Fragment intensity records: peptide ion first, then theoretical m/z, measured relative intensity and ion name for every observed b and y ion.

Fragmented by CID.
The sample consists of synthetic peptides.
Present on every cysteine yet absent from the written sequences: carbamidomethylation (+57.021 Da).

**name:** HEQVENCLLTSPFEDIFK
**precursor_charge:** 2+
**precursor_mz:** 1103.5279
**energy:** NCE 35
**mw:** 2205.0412
         m/z       height          ion
      395.17         5.51         b(3)
      407.27         6.76         y(3)
      494.24        12.78         b(4)
      522.29         8.03         y(4)
      542.27         5.54       y(9)++
      562.26         1.26       b(9)++
      623.28        16.91         b(5)
      651.33         3.97         y(5)
      655.36        11.58      y(11)++
      656.30         4.36      b(11)++
      735.37         1.51      y(12)++
      737.32        18.65         b(6)
      778.36         1.01      b(13)++
      798.40        18.90         y(6)
      856.91        12.30      y(14)++
      895.46        93.46         y(7)
      897.35        30.03         b(7)
      900.40        10.06      b(15)++
      956.94        18.43      b(16)++
      970.48        27.81      y(16)++
      982.49        70.85         y(8)
     1010.44        45.90         b(8)
     1030.48        33.03      b(17)++
     1035.00        15.27      y(17)++
     1083.54       100.00         y(9)
     1123.52        50.00         b(9)
     1196.62        48.83        y(10)
     1224.57        40.04        b(10)
     1309.70        22.03        y(11)
     1311.60        45.17        b(11)
     1408.65         6.38        b(12)
     1469.73        21.47        y(12)
     1555.72         7.98        b(13)
     1583.78        28.17        y(13)
     1684.76         8.86        b(14)
     1712.82         7.97        y(14)
     1799.79        10.19        b(15)
     1811.89        13.00        y(15)
     1912.87        13.53        b(16)
     1939.95        12.08        y(16)
//

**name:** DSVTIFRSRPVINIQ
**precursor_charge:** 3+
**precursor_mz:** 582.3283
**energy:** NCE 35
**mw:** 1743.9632
         m/z       height          ion
      203.07         0.54         b(2)
      260.16         3.66         y(2)
      302.13         0.48         b(3)
      374.20         1.43         y(3)
      403.18         0.47         b(4)
      410.22         0.21       b(7)++
      420.26         0.07       y(7)++
      487.29         1.04         y(4)
      516.27         0.90         b(5)
      531.79         1.19       b(9)++
      541.83         0.56       y(9)++
      586.36         0.04         y(5)
      615.36         2.35      y(10)++
      629.85         1.88      b(11)++
      663.33         0.45         b(6)
      671.90         1.94      y(11)++
      683.41         0.55         y(6)
      686.39        10.64      b(12)++
      722.43        10.89      y(12)++
      743.41        57.23      b(13)++
      771.96         6.28      y(13)++
      799.95       100.00      b(14)++
      815.48         0.17      y(14)++
      819.44         0.06         b(7)
      839.51         0.05         y(7)
      906.47         0.02         b(8)
      926.54         0.13         y(8)
     1082.64         0.01         y(9)
//

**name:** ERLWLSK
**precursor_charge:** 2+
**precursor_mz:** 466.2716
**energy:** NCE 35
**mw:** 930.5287
         m/z       height          ion
      147.11        13.39         y(1)
      234.14        34.28         y(2)
      267.16         0.07       y(4)++
      286.15         6.00         b(2)
      293.16         0.45       b(4)++
      323.70         0.23       y(5)++
      347.23        12.23         y(3)
      349.70         1.53       b(5)++
      393.22         7.62       b(6)++
      399.24         3.63         b(3)
      401.75       100.00       y(6)++
      533.31         7.06         y(4)
      585.31        22.55         b(4)
      646.39        10.72         y(5)
      698.40        96.19         b(5)
      785.43        73.00         b(6)
      802.49         2.58         y(6)
//

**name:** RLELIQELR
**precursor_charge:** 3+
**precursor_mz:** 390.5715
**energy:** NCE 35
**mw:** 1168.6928
         m/z       height          ion
      175.12         3.86         y(1)
      200.12         1.43       b(3)++
      209.13         0.64       y(3)++
      256.66         1.18       b(4)++
      270.19         0.26         b(2)
      273.16        40.43       y(4)++
      288.20         6.92         y(2)
      313.21        66.89       b(5)++
      329.70         5.85       y(5)++
      377.23        33.50       b(6)++
      386.24         0.03       y(6)++
      399.24         3.32         b(3)
      417.25        37.48         y(3)
      441.76         7.47       b(7)++
      498.30         1.66       b(8)++
      507.30         0.19       y(8)++
      512.32        87.21         b(4)
      545.30       100.00         y(4)
      625.40        29.10         b(5)
      658.39         0.96         y(5)
      753.46         1.15         b(6)
      771.47         0.09         y(6)
      882.50         0.37         b(7)
//

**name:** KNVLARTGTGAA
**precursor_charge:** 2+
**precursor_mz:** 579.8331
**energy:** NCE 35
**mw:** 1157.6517
         m/z       height          ion
      218.11         1.95         y(3)
      243.15         4.96         b(2)
      317.17         1.28       y(7)++
      319.16         1.91         y(4)
      342.21        17.35         b(3)
      376.18         2.86         y(5)
      409.23         0.57       y(9)++
      420.76         3.77       b(8)++
      455.30         9.55         b(4)
      471.28         9.61       b(9)++
      477.23         2.34         y(6)
      499.79        12.08      b(10)++
      515.79         2.05      y(11)++
      526.33        16.94         b(5)
      535.31        65.82      b(11)++
      633.33        21.52         y(7)
      682.44         9.77         b(6)
      704.37        49.05         y(8)
      783.48         0.88         b(7)
      817.45        71.68         y(9)
      840.51         4.38         b(8)
      916.52        39.77        y(10)
      941.55         2.19         b(9)
      998.57         1.98        b(10)
     1030.56       100.00        y(11)
//

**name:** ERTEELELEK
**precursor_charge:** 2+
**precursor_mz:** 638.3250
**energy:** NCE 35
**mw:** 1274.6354
         m/z       height          ion
      276.16        11.84         y(2)
      286.15         4.25         b(2)
      316.19         0.10       y(5)++
      323.15         0.14       b(5)++
      379.69         1.64       b(6)++
      387.20         2.30         b(3)
      389.24        32.03         y(3)
      444.21         3.78       b(7)++
      445.23         0.23       y(7)++
      495.75         0.60       y(8)++
      500.75         7.34       b(8)++
      516.24        19.19         b(4)
      518.28        10.16         y(4)
      565.27         3.98       b(9)++
      573.80        97.71       y(9)++
      631.37        20.09         y(5)
      645.28        16.24         b(5)
      758.37        28.49         b(6)
      760.41        13.01         y(6)
      887.41       100.00         b(7)
      889.45         6.25         y(7)
      990.50        12.35         y(8)
     1000.49        65.33         b(8)
     1129.54        76.86         b(9)
     1146.60         1.78         y(9)
//

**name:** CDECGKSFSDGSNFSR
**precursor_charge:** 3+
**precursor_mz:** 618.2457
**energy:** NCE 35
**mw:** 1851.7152
         m/z       height          ion
      175.12         1.19         y(1)
      205.11         0.16       y(3)++
      262.13         9.03       y(4)++
      262.15         9.03         y(2)
      276.06        26.20         b(2)
      375.63         6.42       b(6)++
      391.68         4.85       y(7)++
      405.11        25.22         b(3)
      409.22        23.68         y(3)
      419.15         5.23       b(7)++
      435.19        14.67       y(8)++
      492.68        15.25       b(8)++
      508.73        12.57       y(9)++
      523.26        35.60         y(4)
      536.20        11.04       b(9)++
      552.24        11.24      y(10)++
      565.14        24.00         b(4)
      593.71        80.03      b(10)++
      610.29        51.37         y(5)
      622.16         6.10         b(5)
      622.22         6.10      b(11)++
      644.80        52.98      y(12)++
      665.74         8.09      b(12)++
      667.32        81.15         y(6)
      722.76         8.73      b(13)++
      724.81        77.39      y(13)++
      750.25        16.43         b(6)
      782.34        61.91         y(7)
      789.34       100.00      y(14)++
      796.29         8.94      b(14)++
      837.29        12.98         b(7)
      839.81         5.92      b(15)++
      846.85        19.49      y(15)++
      869.37        65.19         y(8)
      984.35        15.00         b(8)
     1016.44         6.23         y(9)
     1071.39         9.42         b(9)
     1103.48         6.30        y(10)
     1186.41         0.90        b(10)
     1231.57         0.46        y(11)
     1243.44         0.47        b(11)
     1330.47         0.18        b(12)
//

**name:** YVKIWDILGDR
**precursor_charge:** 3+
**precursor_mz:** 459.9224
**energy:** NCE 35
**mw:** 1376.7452
         m/z       height          ion
      175.12        13.37         y(1)
      196.12         0.23       b(3)++
      230.63        16.08       y(4)++
      263.14         8.53         b(2)
      287.17         8.32       y(5)++
      290.15         3.60         y(2)
      344.68         1.10       y(6)++
      345.70         2.92       b(5)++
      347.17       100.00         y(3)
      391.23         2.28         b(3)
      403.22        17.70       b(6)++
      437.72         1.95       y(7)++
      459.76         0.13       b(7)++
      460.25         0.13         y(4)
      494.27         3.19       y(8)++
      504.32         1.71         b(4)
      516.30        31.25       b(8)++
      544.81         1.38       b(9)++
      558.31        29.42       y(9)++
      573.34         5.64         y(5)
      602.32         1.05      b(10)++
      607.85         4.97      y(10)++
      688.36         1.63         y(6)
      690.40         5.05         b(5)
      805.42        33.08         b(6)
      874.44         0.18         y(7)
      918.51        29.52         b(7)
      987.53         0.19         y(8)
//

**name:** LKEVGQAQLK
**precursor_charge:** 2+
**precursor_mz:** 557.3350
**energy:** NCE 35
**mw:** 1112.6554
         m/z       height          ion
      242.19        18.24         b(2)
      260.20         2.83         y(2)
      264.16         0.02       b(5)++
      294.18         0.28       y(5)++
      328.19         0.12       b(6)++
      363.71         0.14       b(7)++
      371.23        18.79         b(3)
      372.22         2.61       y(7)++
      388.26         2.01         y(3)
      427.74         0.35       b(8)++
      459.29         7.45         y(4)
      484.28         0.87       b(9)++
      500.79        36.55       y(9)++
      527.32         2.16         b(5)
      587.35         4.12         y(5)
      644.37        48.12         y(6)
      655.38         3.23         b(6)
      726.41         4.15         b(7)
      743.44        45.26         y(7)
      854.47        15.81         b(8)
      872.48       100.00         y(8)
      967.56         9.77         b(9)
     1000.58         1.00         y(9)
//

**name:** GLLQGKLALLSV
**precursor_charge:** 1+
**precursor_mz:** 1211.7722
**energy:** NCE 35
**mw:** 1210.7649
         m/z       height          ion
      412.26         1.41         b(4)
      469.28         0.88         b(5)
      597.37         7.11         b(6)
      710.46        14.64         b(7)
      743.50         0.71         y(7)
      781.49        14.90         b(8)
      800.52         3.87         y(8)
      894.58        35.79         b(9)
      928.58         0.71         y(9)
     1007.66       100.00        b(10)
     1041.67         1.70        y(10)
     1094.69        42.26        b(11)
//

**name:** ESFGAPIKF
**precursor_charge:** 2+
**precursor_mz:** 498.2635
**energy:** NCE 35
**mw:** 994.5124
         m/z       height          ion
      166.09        25.34         y(1)
      217.08         3.29         b(2)
      252.66         0.56       y(4)++
      288.18         0.74       y(5)++
      294.18        58.20         y(2)
      316.69         0.22       y(6)++
      364.15         1.44         b(3)
      390.23        13.78       y(7)++
      407.27        18.23         y(3)
      415.72        41.89       b(8)++
      421.17         1.25         b(4)
      433.74         1.83       y(8)++
      492.21         1.63         b(5)
      504.32       100.00         y(4)
      575.36         8.57         y(5)
      589.26         0.53         b(6)
      632.38        18.05         y(6)
      702.35         9.23         b(7)
      779.45        10.98         y(7)
      830.44        18.35         b(8)
      866.48         0.44         y(8)
//

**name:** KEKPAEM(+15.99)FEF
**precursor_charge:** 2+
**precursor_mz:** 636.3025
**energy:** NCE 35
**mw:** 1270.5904
         m/z       height          ion
      258.14         6.24         b(2)
      295.13         6.77         y(2)
      342.19         0.70       b(6)++
      386.24        18.40         b(3)
      415.71         2.39       b(7)++
      442.20         4.43         y(3)
      483.29         2.13         b(4)
      489.24        12.63       b(8)++
      507.73         5.25       y(8)++
      553.76       100.00       b(9)++
      554.33        42.46         b(5)
      572.26        18.97       y(9)++
      589.23         6.07         y(4)
      683.37        14.61         b(6)
      718.28         2.02         y(5)
      789.31         1.57         y(6)
      830.41        14.75         b(7)
      886.37        46.07         y(7)
      977.48        13.72         b(8)
     1014.46        10.93         y(8)
     1106.52         5.18         b(9)
     1143.50        13.72         y(9)
//